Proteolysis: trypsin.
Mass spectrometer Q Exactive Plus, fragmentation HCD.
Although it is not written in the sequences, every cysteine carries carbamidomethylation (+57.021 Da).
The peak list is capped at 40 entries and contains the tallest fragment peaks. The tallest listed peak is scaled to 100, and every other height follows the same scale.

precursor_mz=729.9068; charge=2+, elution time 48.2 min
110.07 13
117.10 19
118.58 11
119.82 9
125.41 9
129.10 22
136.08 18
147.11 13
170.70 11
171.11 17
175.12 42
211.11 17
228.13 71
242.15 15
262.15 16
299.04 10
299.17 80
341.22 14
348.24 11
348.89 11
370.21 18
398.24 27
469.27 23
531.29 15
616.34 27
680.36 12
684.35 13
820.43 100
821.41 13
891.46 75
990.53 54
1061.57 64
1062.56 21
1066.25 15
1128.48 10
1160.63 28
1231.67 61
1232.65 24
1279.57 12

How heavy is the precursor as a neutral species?
1457.799 Da [(m/z − 1.00728) × 2].

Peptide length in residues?
Its length is 14 residues.

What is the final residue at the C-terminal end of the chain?
R, arginine.

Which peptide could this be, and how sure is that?
VQAVAVAPGKFESR
ID confidence: 0.99
Alternative assignments: -

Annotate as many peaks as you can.
internal-AV 171.11 | y1 175.12 | b2-NH3 211.11 | b2 228.13 | internal-AVA 242.15 | y2 262.15 | b3 299.17 | internal-AVAV 341.22 | internal-QAVA 370.21 | b4 398.24 | b5 469.27 | y10++ 531.29 | y12++ 616.34 | y13++ 680.36 | y7 820.43 | y8 891.46 | y9 990.53 | y10 1061.57 | y11 1160.63 | y12 1231.67

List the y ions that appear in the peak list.
y1, y2, y7, y8, y9, y10, y11, y12 and y13.

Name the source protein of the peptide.
Metal-dependent protein hydrolase (Mp_1g19390, A0AAF6ARW0), residues 329 to 342 (other genes whose proteins hold it: 1).

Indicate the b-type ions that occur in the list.
b2, b3, b4 and b5.

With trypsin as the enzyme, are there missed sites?
missed=1; after K10.